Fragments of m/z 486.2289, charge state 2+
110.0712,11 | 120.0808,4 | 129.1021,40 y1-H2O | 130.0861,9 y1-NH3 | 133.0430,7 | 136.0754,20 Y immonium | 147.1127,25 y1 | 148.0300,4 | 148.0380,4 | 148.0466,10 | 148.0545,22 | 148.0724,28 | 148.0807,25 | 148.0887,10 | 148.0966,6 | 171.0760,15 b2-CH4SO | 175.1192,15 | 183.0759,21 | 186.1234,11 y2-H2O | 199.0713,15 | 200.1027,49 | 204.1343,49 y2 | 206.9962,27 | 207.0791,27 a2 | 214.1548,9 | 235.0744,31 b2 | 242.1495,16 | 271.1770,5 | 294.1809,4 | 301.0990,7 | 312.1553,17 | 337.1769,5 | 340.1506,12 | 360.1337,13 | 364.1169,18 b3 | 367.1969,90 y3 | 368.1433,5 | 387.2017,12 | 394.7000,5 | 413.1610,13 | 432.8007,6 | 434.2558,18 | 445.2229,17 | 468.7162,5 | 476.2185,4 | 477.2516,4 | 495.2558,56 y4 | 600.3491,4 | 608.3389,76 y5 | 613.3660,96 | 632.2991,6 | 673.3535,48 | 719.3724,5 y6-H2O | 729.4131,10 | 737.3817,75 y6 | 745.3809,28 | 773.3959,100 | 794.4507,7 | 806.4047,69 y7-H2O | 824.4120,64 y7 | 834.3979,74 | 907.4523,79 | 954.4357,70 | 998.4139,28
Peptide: M[+15.9949]SELQYGK, almost certain
Elemental formula: C41H66N10O15S
Calculated monoisotopic mass: 970.4430 Da
Measured neutral mass: 970.443 Da
Order not fixed by the main ion series: none

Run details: Proteolysis was carried out with trypsin. Measured on Orbitrap Fusion Lumos. Fragment peaks have been charge-reduced to 1+ wherever their charge could be determined.